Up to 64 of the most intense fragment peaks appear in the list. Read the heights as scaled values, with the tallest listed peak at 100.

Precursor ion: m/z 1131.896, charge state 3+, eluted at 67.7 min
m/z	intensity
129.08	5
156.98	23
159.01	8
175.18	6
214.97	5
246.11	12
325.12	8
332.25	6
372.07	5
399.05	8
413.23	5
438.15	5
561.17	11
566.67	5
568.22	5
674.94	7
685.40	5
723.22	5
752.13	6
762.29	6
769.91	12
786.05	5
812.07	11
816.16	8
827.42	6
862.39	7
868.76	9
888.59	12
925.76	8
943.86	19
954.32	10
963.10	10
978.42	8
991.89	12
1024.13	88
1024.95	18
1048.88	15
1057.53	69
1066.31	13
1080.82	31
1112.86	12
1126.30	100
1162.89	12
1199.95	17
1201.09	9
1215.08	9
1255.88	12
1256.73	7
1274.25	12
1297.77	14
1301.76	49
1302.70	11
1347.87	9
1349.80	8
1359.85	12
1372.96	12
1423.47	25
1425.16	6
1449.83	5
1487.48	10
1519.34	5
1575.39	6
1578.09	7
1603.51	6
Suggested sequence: [-17.0265]-QLPVQQDGFHTLPYQRGPAGPGPGPGSGAAPEAR - 0.90
Calculated monoisotopic mass: 3392.6650 Da
Intensity explained: 55%
Cleavages seen: 12 of 33
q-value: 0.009
Protein: Disks large-associated protein 3 (Dlgap3, Q6PFD5)
Position in protein: 129-162
Measured neutral mass: 3392.666 Da
Assigned peaks:
y1 +R 175.18
y2 +A 246.11
y12 1066.31
y18 2+ 752.13
y22 2+ 1024.13
y23 2+ +L 1080.82
y25 2+ +HT 1199.95
y27 2+ +GF 1301.76
y29 2+ +QD 1423.47
y30 2+ +Q 1487.48
y30 3+ 991.89
y32 3+ +PV 1057.53
b12 1347.87
b15 2+ +PYQ 868.76
y1-H2O 156.98
b9-H2O 978.42
precursor-H2O 3+ 1126.30

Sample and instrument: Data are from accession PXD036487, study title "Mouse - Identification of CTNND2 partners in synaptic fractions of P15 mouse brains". Organism of origin: Mus musculus. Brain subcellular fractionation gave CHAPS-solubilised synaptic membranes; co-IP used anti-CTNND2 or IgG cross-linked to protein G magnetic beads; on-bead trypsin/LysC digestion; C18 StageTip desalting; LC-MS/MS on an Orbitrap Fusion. Sample details: strain: Swiss; material: brain synaptic membrane fraction; time: postnatal day 15. Protease: trypsin. The peptide ions were fragmented by HCD; the mass spectrometer was Orbitrap Fusion. Fragments were measured at unit resolution, so match them within 0.5 m/z.